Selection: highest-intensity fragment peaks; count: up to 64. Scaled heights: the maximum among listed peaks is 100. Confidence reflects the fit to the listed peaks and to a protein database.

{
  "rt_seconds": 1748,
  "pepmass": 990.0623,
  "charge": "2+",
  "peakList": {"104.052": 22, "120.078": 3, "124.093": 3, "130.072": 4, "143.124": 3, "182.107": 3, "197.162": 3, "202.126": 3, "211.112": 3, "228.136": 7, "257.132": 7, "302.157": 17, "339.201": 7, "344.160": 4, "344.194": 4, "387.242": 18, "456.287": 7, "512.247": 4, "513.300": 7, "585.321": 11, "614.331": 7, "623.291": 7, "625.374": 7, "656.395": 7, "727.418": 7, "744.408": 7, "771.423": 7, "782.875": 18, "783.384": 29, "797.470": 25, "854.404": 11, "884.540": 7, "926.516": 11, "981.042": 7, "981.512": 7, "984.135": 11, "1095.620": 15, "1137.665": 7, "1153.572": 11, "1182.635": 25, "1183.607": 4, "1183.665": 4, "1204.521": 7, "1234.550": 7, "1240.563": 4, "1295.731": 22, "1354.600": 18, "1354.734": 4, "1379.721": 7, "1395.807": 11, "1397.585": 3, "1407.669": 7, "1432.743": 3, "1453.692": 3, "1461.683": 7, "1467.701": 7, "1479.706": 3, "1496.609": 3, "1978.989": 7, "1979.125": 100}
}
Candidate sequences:
* KIDIDVLSPLASLGATTHK, 0.90
Modified residues: none; Elemental formula: C88H151N23O28; Calculated monoisotopic mass: 1978.1099 Da; Precursor error: +0.1 ppm; Intensity explained: 37%; Precursor neutral mass: 1978.110 Da; Residues whose order the peaks leave open: K1-D5, P9-S12, G14-K19
Peaks accounted for:
339.20 b3-H2O+
585.32 b5+
614.33 y6+
727.42 y7+
797.47 b7+
981.04 p-H2O++
1095.62 y11+
1182.64 y12+
1295.73 y13+
1979.13 p+

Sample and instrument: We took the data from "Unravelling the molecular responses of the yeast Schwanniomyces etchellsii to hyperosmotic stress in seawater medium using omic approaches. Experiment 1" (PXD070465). Cells lysed, protein cleaned on 1D SDS-PAGE gel, trypsin digestion; nanoLC C18, 45 min gradient, TripleTOF 6600plus in SWATH mode, spectral library from gel slices. Sample conditions: organism: Schwanniomyces etchellsii; strain: CECT 11406; material: yeast cells. Peptides were produced with trypsin as the protease. Mass spectrometer: TripleTOF 6600+.